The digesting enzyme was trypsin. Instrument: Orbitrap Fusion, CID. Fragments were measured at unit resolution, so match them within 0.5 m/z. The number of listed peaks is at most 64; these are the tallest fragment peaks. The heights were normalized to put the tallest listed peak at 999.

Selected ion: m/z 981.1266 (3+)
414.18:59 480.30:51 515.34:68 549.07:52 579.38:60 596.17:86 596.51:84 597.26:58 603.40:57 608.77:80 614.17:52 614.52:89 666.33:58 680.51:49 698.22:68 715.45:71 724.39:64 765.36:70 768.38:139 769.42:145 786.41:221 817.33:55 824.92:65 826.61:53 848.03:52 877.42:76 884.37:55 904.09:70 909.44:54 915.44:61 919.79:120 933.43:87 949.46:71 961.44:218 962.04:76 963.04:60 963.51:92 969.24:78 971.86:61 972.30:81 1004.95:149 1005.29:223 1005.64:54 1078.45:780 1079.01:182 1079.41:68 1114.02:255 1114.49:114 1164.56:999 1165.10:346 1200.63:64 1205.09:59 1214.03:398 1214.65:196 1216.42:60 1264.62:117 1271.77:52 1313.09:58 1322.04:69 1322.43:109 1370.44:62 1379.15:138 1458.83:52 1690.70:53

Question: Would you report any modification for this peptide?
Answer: None to report.

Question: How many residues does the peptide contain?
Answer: Number of residues: 28.

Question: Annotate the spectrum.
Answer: 603.40 (y5); 608.77 (y11++); 666.33 (y12++); 824.92 (y15++); 904.09 (y17++); 1005.29 (y19++); 1078.45 (y20++); 1114.02 (y21++); 1164.56 (y22++); 1214.03 (y23++); 1264.62 (y24++); 1322.43 (y25++); 1379.15 (y26++); 919.79 (y26+++); 414.18 (b4); 515.34 (b5); 614.52 (b6); 715.45 (b7); 786.41 (b8); 933.43 (b9); 1205.09 (y23-H2O++); 596.17 (b6-H2O); 768.38 (b8-H2O); 769.42 (b8-NH3); 915.44 (b9-H2O); 961.44 (y8 or y18++)

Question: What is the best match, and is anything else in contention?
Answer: ALNDTVTAFSDASSTEDGPTTEKPSMIR, probability 0.99

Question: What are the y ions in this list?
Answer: y5, y11, y12, y15, y17, y19, y20, y21, y22, y23, y24, y25 and y26.

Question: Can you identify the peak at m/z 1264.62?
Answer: m/z 1264.62 is assigned as y24++, that is, the last 24 residues (TVTAFSDASSTEDGPTTEKPSMIR), charge 2+.

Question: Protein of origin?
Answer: Glyceraldehyde-3-phosphate dehydrogenase (AB1Y20_003222, A0AB34JCT4), residues 69 to 96.

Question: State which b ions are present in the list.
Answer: b4, b5, b6, b7, b8 and b9.